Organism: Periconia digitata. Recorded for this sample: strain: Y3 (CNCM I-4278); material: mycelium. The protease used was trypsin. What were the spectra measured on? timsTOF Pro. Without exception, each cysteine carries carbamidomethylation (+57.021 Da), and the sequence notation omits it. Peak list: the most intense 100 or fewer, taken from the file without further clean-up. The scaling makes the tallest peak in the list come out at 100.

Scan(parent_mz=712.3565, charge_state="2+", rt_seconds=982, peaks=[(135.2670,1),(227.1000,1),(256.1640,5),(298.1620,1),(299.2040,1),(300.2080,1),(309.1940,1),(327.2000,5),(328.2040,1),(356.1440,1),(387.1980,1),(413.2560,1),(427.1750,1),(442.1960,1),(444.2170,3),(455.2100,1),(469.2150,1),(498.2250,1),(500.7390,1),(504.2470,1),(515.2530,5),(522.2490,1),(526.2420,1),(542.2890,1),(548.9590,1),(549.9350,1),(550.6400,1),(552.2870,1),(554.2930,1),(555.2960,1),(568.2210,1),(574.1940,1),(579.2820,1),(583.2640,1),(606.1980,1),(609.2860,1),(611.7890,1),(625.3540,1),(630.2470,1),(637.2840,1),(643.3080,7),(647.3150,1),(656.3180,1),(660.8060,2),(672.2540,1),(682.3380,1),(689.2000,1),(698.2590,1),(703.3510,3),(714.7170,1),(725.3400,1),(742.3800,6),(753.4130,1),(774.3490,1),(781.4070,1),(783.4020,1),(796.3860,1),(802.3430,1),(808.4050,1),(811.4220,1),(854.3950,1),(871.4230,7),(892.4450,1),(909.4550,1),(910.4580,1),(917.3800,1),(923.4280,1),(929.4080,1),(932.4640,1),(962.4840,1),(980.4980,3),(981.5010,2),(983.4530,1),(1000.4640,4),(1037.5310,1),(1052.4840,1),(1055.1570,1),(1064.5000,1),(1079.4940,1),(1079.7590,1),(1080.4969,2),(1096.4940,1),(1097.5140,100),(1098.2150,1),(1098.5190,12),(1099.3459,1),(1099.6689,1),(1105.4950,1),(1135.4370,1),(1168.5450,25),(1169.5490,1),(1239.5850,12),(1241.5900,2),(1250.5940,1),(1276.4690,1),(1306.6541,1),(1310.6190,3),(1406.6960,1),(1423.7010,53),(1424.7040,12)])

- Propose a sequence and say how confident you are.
  LAAAPEEVQAGPDR
ID confidence: firm

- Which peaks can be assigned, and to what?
  - internal PE, 227.1000
- b3, 256.1640
- a4, 299.2040
- a4 M+1, 300.2080
- b4-H2O, 309.1940
- b4, 327.2000
- b4 M+1, 328.2040
- internal PEE, 356.1440
- y3, 387.1980
- y4, 444.2170
- internal PEEV, 455.2100
- y5-NH3, 498.2250
- y9++, 500.7390
- y5, 515.2530
- internal PEEVQ, 583.2640
- y12-NH3++, 611.7890
- y6, 643.3080
- b7, 682.3380
- precursor-H2O++, 703.3510
- y7, 742.3800
- a8, 753.4130
- b8, 781.4070
- y8-NH3, 854.3950
- y8, 871.4230
- b9-NH3, 892.4450
- b9, 909.4550
- b9 M+1, 910.4580
- b10-H2O, 962.4840
- b10, 980.4980
- b10 M+1, 981.5010
- y9, 1000.4640
- b11, 1037.5310
- y10-H2O, 1079.4940
- y10-NH3, 1080.4969
- y10, 1097.5140
- y10 M+1, 1098.5190
- y11, 1168.5450
- y11 M+1, 1169.5490
- y12, 1239.5850
- y13, 1310.6190
- precursor, 1423.7010
- precursor M+1, 1424.7040

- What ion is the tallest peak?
  m/z 1097.5140 is labelled y10, which refers to the last 10 residues (PEEVQAGPDR), charge 1+.

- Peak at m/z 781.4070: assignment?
  m/z 781.4070: b8, the first 8 residues (LAAAPEEV), charge 1+.